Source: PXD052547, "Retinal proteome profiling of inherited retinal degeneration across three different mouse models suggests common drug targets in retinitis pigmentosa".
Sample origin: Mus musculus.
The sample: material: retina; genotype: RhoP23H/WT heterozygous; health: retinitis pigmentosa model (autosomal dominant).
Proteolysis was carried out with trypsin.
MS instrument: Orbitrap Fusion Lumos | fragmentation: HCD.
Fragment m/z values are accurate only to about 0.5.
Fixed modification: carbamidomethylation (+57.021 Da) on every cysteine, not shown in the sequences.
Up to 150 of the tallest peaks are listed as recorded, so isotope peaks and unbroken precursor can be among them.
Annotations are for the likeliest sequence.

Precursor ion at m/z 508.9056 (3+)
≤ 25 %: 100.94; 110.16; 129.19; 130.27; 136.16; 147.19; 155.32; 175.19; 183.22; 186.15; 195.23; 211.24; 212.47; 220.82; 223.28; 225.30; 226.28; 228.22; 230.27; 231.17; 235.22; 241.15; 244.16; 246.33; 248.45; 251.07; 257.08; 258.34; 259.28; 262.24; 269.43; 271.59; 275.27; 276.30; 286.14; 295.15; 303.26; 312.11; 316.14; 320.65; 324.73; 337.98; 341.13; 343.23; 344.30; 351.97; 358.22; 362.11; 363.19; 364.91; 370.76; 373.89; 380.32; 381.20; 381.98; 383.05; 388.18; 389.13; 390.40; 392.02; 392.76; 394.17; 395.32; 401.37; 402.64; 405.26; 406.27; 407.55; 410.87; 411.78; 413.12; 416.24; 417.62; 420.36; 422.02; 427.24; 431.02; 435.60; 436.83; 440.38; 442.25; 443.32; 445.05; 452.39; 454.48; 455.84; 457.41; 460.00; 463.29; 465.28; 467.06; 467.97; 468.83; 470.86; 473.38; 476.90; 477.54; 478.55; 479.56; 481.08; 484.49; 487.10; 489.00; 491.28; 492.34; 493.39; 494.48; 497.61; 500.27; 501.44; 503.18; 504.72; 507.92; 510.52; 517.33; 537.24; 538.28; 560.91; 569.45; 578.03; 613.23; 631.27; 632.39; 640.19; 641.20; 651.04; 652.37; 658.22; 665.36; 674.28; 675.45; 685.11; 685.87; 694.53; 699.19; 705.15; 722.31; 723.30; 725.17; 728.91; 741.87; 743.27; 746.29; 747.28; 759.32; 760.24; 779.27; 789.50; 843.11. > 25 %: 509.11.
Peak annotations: 175.19 y1, 303.26 y2, 440.38 y3, 537.24 y4, 269.43 y4^2+, 390.40 y7^2+, 504.72 y9^2+, 651.04 y11^2+, 694.53 y12^2+, 388.18 b3, 517.33 b4, 631.27 b5, 746.29 b6, 503.18 p-H2O^3+, 110.16 H immonium, 538.28 y4 13C
What it could be:
1. HSYENDGGQPHKR | high, 99%
PTMs: none | Formula: C63H93N23O22 | Precursor error: +5.5 ppm | Share of listed intensity explained: 13% | Backbone bonds with an ion: 10 of 12 | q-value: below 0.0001 | Protein match: Nuclear cap-binding protein subunit 1 (Ncbp1, Q3UYV9) | Order not shown by the fragments: G7-Q9